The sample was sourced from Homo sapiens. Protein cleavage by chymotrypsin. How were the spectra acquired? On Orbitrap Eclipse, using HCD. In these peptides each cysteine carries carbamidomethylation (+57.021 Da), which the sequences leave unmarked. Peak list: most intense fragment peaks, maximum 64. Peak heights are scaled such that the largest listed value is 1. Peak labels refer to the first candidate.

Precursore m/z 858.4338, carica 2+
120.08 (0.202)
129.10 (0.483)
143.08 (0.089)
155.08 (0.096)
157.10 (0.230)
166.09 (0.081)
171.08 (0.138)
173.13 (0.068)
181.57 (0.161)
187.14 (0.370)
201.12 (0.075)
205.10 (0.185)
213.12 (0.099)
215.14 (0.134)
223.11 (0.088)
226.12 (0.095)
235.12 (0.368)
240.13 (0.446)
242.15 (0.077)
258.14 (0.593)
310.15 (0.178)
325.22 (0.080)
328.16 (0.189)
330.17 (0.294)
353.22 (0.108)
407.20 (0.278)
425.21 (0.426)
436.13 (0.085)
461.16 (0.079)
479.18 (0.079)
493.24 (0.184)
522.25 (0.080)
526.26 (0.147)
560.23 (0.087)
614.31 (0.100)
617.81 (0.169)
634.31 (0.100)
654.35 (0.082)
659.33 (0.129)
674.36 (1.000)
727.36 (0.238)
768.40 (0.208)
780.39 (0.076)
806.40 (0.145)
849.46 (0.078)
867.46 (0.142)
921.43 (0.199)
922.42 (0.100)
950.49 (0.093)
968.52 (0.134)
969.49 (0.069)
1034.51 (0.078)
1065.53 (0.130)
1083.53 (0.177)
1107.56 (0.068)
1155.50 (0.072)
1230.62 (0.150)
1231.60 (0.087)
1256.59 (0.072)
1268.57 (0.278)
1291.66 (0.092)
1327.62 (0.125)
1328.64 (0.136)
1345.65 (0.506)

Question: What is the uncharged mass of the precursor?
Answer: It is 1714.853 Da, since (m/z − 1.00728) × 2 gives that value.

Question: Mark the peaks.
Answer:
ion	m/z
Imm-F	120.08
a2	129.10
b2	157.10
VT-CO internal	173.13
TI-CO internal	187.14
VT internal	201.12
TI internal	215.14
PH internal	235.12
b3-H2O	240.13
b3	258.14
y3-H2O	310.15
y3	328.16
TID internal	330.17
b4-H2O	353.22
y4-H2O	407.20
y4	425.21
DFDT internal	479.18
y5	526.26
y6	654.35
y7	768.40
y14++	780.39
y8-H2O	849.46
y8	867.46
y9-H2O	950.49
y9	968.52
y10-H2O	1065.53
y10	1083.53
y11	1230.62
b12	1291.66
y12-H2O	1327.62
y12	1345.65

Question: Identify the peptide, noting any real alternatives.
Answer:
1. GVTIDFDTVNKTPHTA (confidence 0.99)

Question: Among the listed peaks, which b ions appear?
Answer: b2, b3 and b12.

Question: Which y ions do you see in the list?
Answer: y3, y4, y5, y6, y7, y8, y9, y10, y11, y12 and y14.